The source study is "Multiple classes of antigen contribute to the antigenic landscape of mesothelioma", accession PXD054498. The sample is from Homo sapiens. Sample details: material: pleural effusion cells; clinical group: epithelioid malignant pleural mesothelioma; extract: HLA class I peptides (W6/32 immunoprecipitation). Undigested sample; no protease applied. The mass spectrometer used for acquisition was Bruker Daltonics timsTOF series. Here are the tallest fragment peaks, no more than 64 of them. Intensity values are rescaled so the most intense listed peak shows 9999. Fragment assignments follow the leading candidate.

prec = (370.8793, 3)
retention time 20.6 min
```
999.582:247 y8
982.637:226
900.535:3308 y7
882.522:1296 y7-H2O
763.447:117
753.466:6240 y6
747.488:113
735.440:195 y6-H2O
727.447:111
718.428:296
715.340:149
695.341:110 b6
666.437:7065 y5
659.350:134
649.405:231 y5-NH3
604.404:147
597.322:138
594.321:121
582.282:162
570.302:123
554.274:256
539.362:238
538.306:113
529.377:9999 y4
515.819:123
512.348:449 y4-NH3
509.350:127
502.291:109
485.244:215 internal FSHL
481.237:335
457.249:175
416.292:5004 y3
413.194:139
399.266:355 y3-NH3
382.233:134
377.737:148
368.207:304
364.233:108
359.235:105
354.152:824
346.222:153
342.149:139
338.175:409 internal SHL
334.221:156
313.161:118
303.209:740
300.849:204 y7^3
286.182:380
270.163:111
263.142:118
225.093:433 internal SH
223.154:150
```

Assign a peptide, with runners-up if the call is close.
[-17.0265]-QVFSHLKRL
Confidence in the match: 90%